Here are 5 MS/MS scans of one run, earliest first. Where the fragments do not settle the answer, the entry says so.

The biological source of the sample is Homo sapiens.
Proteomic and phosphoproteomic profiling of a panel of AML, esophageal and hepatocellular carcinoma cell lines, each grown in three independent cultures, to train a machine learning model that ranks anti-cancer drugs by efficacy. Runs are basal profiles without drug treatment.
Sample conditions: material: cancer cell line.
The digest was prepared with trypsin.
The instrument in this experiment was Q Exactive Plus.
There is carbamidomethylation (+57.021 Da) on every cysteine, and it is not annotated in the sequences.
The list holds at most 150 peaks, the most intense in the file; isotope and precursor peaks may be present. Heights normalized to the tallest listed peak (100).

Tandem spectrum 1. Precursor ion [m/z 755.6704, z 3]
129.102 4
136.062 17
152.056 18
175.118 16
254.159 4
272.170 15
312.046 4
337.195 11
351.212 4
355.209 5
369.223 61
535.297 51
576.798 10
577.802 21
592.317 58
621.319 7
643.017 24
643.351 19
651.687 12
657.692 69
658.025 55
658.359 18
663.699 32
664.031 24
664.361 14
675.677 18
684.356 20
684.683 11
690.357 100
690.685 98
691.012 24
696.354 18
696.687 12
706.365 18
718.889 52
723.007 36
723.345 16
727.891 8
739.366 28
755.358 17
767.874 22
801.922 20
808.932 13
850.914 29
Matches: no reliable match

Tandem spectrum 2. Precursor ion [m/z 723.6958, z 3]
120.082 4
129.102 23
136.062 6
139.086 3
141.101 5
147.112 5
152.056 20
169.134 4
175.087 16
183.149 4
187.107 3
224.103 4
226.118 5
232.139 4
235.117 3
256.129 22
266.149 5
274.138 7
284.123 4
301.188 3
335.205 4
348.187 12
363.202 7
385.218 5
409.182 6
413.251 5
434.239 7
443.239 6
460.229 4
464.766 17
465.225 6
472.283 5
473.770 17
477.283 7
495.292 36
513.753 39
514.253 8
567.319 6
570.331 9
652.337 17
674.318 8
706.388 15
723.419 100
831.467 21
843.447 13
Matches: not identified

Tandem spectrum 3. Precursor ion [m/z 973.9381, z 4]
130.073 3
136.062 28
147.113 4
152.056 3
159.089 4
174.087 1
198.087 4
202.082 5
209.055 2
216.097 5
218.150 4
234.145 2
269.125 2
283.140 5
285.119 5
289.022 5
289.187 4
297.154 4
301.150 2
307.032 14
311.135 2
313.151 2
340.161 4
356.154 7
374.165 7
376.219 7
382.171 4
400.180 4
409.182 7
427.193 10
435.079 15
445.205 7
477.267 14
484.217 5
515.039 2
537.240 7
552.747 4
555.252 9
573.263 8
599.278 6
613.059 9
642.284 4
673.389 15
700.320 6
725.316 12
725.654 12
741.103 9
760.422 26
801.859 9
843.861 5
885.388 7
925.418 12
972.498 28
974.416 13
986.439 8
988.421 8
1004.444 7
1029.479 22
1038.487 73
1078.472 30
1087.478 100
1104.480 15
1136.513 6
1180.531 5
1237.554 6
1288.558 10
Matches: no confident match

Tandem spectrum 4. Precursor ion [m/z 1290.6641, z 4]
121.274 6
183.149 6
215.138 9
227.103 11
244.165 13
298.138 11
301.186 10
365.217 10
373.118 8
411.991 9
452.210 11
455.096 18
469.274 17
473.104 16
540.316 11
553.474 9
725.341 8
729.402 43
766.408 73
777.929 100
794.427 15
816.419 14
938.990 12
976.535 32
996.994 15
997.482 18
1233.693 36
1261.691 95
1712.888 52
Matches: unidentified

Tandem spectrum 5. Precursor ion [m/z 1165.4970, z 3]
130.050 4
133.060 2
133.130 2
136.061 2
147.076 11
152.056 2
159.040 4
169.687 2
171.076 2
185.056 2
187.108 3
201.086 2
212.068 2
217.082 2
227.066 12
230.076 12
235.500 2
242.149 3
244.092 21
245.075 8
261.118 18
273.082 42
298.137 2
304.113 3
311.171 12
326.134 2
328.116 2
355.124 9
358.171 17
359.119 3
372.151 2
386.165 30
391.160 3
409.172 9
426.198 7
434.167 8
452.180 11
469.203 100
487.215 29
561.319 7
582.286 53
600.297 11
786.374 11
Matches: none found